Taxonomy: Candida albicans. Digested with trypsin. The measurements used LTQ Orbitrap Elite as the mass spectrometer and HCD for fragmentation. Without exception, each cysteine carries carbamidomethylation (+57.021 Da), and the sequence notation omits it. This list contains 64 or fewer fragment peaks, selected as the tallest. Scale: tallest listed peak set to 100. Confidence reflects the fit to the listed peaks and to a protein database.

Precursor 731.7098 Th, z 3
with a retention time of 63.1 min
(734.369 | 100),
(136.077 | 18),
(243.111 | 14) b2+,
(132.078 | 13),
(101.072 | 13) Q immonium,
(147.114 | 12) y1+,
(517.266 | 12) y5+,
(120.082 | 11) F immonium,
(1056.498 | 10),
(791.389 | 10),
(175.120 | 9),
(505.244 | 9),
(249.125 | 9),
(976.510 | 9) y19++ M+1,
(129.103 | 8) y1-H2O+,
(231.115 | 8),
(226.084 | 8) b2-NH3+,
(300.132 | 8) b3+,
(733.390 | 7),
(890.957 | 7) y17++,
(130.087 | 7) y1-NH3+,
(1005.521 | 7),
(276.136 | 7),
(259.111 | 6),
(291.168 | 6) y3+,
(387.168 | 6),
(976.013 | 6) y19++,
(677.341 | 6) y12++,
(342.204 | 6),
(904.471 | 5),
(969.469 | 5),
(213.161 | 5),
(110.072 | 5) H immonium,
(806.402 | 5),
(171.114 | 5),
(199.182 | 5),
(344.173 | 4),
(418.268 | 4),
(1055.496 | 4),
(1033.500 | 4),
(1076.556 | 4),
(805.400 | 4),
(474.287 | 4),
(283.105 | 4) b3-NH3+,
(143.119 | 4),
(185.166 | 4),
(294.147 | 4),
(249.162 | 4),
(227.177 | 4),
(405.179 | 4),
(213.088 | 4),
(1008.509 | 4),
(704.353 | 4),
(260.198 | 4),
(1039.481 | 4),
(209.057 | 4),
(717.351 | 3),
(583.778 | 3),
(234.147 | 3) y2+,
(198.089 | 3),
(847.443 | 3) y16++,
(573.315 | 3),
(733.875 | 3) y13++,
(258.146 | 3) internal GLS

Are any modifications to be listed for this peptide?
Modifications to report: none.

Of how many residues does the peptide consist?
The peptide has 21 residues.

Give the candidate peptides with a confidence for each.
NQGLSGGLLHSHVQTFPEGSK (99%)
Another precursor seems to contribute: EFQSYEEETGLK, charge 2, m/z 730.33; its peaks: 260.198 = y2+, 405.179 = b3+, 418.268 = y4+, 805.400 = y7+, 1055.496 = y9+